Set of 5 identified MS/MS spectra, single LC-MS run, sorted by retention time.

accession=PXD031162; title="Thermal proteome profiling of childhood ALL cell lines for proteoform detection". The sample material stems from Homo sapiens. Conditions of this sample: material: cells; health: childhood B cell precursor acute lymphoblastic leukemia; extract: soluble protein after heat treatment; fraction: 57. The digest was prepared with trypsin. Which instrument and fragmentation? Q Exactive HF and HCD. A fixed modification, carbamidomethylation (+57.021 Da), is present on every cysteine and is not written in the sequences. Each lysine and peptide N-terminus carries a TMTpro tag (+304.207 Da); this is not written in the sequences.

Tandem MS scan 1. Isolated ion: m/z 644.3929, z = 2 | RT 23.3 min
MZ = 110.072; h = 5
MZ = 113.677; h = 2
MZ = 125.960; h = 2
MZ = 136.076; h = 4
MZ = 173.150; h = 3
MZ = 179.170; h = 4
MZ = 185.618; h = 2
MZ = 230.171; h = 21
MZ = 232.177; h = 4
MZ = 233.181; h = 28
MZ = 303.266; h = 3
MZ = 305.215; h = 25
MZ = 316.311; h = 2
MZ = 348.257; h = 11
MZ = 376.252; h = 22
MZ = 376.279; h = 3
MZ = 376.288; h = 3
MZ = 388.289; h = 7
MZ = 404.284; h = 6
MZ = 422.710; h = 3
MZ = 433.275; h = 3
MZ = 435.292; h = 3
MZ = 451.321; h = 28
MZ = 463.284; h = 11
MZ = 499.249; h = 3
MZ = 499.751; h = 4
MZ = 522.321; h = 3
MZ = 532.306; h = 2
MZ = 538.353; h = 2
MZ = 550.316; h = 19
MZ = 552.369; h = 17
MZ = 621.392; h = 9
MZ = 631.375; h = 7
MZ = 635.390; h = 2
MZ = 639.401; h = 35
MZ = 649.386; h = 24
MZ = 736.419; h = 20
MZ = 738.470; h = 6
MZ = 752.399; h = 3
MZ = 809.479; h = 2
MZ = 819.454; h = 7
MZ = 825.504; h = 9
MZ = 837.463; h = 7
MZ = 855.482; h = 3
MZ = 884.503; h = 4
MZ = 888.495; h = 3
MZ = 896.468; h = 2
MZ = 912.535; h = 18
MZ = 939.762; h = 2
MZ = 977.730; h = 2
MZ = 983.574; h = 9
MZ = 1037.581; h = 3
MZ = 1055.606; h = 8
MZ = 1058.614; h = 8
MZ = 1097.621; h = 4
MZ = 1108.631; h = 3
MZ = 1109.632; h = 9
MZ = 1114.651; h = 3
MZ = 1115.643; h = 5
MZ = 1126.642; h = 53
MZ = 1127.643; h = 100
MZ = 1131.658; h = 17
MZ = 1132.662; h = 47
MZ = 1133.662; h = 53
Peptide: ASSVSTK
Certainty: high, 99%
Monoisotopic mass: 1286.7691 Da; Mass error: +1.7 ppm; Bond coverage: 6 of 6; Residues whose order the peaks leave open: none
Peak labels:
- 305.215: tag ion
- 348.257: a1
- 376.252: b1
- 435.292: a2
- 451.321: y1
- 463.284: b2
- 522.321: a3
- 532.306: b3-H2O
- 550.316: b3
- 552.369: y2
- 621.392: y3-H2O
- 631.375: b4-H2O
- 635.390: parent-H2O++
- 639.401: y3
- 649.386: b4
- 736.419: b5
- 738.470: y4
- 819.454: b6-H2O
- 825.504: y5
- 837.463: b6
- 912.535: y6

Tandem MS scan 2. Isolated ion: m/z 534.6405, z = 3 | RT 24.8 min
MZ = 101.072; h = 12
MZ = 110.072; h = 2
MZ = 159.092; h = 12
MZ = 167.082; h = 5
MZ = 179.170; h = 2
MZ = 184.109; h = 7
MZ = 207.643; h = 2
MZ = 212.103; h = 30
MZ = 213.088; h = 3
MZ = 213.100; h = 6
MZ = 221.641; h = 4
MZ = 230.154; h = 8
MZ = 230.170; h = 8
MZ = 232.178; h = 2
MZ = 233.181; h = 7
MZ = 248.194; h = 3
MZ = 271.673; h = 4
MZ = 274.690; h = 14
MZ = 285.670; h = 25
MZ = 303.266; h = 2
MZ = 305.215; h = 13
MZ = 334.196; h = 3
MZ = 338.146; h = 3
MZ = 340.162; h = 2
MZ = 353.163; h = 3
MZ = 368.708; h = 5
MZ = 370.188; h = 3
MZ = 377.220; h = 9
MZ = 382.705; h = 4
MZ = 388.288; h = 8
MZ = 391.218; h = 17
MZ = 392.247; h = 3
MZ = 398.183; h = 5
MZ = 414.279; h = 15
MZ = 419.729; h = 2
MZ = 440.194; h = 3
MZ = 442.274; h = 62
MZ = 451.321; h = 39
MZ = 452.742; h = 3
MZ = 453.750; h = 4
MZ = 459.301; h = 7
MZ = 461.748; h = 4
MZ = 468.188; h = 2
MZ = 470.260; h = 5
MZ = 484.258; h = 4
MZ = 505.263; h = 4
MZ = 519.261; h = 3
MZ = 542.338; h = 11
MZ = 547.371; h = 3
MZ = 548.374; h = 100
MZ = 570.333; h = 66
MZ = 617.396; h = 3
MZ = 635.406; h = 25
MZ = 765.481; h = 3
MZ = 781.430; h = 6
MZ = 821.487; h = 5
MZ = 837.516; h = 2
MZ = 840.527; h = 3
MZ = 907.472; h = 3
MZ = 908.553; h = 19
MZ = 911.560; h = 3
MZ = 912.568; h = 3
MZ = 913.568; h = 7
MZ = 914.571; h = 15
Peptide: HQPNWSPK
Certainty: high, 99%
Monoisotopic mass: 1600.8971 Da; Mass error: +1.6 ppm; Bond coverage: 7 of 7; Protein match: Adenosine deaminase (ADA, P00813); Residues whose order the peaks leave open: none
Peak labels:
- 101.072: imm(Q)
- 110.072: imm(H)
- 159.092: imm(W)
- 184.109: internal-PN-CO
- 212.103: internal-PN
- 221.641: b1++
- 274.690: y2++
- 285.670: b2++
- 305.215: tag ion
- 334.196: b3++
- 340.162: internal-QPN
- 382.705: b4-NH3++
- 391.218: b4++
- 398.183: internal-PNW
- 414.279: a1
- 442.274: b1
- 451.321: y1
- 484.258: b5++
- 519.261: b6-NH3++
- 542.338: a2
- 548.374: y2
- 570.333: b2
- 617.396: y3-H2O
- 635.406: y3
- 781.430: b4
- 821.487: y4

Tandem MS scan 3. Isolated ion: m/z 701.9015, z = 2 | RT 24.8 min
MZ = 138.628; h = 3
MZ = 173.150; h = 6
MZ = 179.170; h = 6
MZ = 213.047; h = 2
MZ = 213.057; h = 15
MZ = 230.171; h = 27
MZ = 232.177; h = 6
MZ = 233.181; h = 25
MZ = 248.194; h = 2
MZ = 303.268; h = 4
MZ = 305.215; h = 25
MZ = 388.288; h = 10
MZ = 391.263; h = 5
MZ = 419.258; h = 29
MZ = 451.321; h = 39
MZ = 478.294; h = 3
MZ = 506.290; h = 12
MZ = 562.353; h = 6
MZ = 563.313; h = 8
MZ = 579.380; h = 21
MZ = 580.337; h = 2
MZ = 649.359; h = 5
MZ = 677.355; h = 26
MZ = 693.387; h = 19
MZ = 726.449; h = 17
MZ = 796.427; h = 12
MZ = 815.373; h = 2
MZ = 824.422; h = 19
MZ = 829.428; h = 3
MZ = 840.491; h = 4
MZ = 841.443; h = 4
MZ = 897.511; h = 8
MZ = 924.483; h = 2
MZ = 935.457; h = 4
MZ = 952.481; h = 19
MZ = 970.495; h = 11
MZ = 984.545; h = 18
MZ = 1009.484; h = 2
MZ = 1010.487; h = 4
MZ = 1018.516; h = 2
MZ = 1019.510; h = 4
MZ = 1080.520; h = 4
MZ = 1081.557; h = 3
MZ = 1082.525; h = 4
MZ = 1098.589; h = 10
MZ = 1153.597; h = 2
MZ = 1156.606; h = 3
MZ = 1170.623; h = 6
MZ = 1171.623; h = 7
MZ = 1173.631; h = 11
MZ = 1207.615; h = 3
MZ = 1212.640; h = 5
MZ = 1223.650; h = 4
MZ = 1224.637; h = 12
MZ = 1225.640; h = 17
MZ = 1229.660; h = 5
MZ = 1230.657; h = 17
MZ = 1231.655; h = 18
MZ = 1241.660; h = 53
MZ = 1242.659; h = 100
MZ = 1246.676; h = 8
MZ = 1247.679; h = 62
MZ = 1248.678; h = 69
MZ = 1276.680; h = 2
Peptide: NSGNFQK
Certainty: high, 99%
Monoisotopic mass: 1401.7862 Da; Mass error: +1.6 ppm; Bond coverage: 6 of 6; Protein match: ATP-dependent DNA helicase Q1 (RECQL, P46063); Residues whose order the peaks leave open: none
Peak labels:
- 305.215: tag ion
- 391.263: a1
- 419.258: b1
- 451.321: y1
- 478.294: a2
- 506.290: b2
- 562.353: y2-NH3
- 563.313: b3
- 579.380: y2
- 649.359: a4
- 677.355: b4
- 693.387: parent-NH3++
- 726.449: y3
- 796.427: a5
- 824.422: b5
- 840.491: y4
- 897.511: y5
- 924.483: a6
- 935.457: b6-NH3
- 952.481: b6
- 984.545: y6

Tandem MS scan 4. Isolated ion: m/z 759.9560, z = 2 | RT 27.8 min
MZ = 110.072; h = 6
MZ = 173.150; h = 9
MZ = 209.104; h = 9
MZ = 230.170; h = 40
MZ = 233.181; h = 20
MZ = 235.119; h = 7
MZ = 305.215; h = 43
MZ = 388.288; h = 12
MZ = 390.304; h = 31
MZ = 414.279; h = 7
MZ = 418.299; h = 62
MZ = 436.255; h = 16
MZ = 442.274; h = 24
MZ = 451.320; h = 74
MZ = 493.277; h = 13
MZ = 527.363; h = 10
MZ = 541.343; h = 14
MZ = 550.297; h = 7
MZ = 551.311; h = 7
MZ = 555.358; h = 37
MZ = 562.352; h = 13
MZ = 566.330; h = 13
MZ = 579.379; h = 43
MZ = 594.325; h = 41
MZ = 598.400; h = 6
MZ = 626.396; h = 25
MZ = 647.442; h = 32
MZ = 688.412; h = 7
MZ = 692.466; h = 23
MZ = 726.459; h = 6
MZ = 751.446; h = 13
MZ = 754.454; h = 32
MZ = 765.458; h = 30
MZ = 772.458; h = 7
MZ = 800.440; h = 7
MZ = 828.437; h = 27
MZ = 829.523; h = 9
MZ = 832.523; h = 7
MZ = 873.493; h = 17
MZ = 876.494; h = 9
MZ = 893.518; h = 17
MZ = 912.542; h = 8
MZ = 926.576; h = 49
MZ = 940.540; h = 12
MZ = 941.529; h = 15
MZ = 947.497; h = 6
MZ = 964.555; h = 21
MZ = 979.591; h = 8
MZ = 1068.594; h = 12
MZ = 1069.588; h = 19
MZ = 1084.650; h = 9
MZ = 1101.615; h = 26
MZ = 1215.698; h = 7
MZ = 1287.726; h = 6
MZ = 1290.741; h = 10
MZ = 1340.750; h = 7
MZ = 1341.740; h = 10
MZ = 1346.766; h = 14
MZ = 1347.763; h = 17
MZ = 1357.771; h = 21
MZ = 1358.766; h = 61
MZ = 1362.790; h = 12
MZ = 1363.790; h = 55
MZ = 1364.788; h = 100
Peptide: IHAQWQK
Certainty: high, 99%
Monoisotopic mass: 1517.8964 Da; Mass error: +0.7 ppm; Bond coverage: 6 of 6; Protein match: Hydroxymethylglutaryl-CoA synthase, cytoplasmic (HMGCS1, Q01581); Residues whose order the peaks leave open: none
Peak labels:
- 110.072: imm(H)
- 305.215: tag ion
- 390.304: a1
- 418.299: b1
- 451.320: y1
- 527.363: a2
- 551.311: y6++
- 555.358: b2
- 562.352: y2-NH3
- 579.379: y2
- 598.400: a3
- 626.396: b3
- 726.459: a4
- 751.446: parent-NH3++
- 754.454: b4
- 765.458: y3
- 876.494: y4-NH3
- 893.518: y4
- 912.542: a5
- 940.540: b5
- 964.555: y5
- 1068.594: b6
- 1101.615: y6
Probably co-isolated: MGTPHLQK (2+), giving b2 493.277, b3 594.325, y3 692.466, b5 828.437, y4 829.523, y5 926.576, y7 1084.650

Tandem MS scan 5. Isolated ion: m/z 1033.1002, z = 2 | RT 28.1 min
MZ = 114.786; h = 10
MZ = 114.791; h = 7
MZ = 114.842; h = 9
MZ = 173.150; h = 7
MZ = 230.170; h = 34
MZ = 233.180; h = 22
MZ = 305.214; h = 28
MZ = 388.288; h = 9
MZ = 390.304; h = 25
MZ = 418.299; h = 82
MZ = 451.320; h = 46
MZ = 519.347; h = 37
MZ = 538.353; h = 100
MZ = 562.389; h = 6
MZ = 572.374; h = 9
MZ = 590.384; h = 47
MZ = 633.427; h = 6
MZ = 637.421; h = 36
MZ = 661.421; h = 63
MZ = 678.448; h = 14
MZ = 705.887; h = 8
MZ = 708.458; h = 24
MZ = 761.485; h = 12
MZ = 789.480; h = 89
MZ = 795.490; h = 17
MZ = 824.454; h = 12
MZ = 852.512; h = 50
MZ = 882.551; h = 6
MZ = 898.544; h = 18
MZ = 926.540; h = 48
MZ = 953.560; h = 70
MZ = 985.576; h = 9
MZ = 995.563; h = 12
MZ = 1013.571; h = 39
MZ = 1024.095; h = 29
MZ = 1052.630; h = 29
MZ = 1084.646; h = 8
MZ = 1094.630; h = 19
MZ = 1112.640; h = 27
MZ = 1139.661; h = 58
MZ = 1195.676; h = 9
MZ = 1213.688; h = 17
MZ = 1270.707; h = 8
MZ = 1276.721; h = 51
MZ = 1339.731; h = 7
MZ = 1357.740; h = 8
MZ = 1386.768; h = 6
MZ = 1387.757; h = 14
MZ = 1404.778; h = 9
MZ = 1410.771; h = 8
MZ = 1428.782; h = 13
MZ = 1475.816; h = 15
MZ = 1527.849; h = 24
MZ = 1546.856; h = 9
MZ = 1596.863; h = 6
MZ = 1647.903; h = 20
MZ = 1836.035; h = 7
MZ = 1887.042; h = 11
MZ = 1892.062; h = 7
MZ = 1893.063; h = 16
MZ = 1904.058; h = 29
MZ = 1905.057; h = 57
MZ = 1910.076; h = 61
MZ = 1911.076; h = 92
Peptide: ITAAQHSVTGSAVSK
Certainty: high, 99%
Monoisotopic mass: 2064.1824 Da; Mass error: +1.6 ppm; Bond coverage: 14 of 14; Protein match: Phosphatidylinositol-binding clathrin assembly protein (PICALM, Q13492); Residues whose order the peaks leave open: none
Peak labels:
- 305.214: tag ion
- 390.304: a1
- 418.299: b1
- 451.320: y1
- 519.347: b2
- 538.353: y2
- 562.389: a3
- 572.374: b3-H2O
- 590.384: b3
- 633.427: a4
- 637.421: y3
- 661.421: b4
- 705.887: b12-H2O++
- 708.458: y4
- 761.485: a5
- 789.480: b5
- 795.490: y5
- 824.454: y14++
- 852.512: y6
- 898.544: a6
- 926.540: b6
- 953.560: y7
- 985.576: a7
- 995.563: b7-H2O
- 1013.571: b7
- 1024.095: parent-H2O++
- 1052.630: y8
- 1084.646: a8
- 1094.630: b8-H2O
- 1112.640: b8
- 1139.661: y9
- 1195.676: b9-H2O
- 1213.688: b9
- 1270.707: b10
- 1276.721: y10
- 1339.731: b11-H2O
- 1357.740: b11
- 1386.768: y11-H2O
- 1387.757: y11-NH3
- 1404.778: y11
- 1410.771: b12-H2O
- 1428.782: b12
- 1475.816: y12
- 1527.849: b13
- 1546.856: y13
- 1596.863: b14-H2O
- 1647.903: y14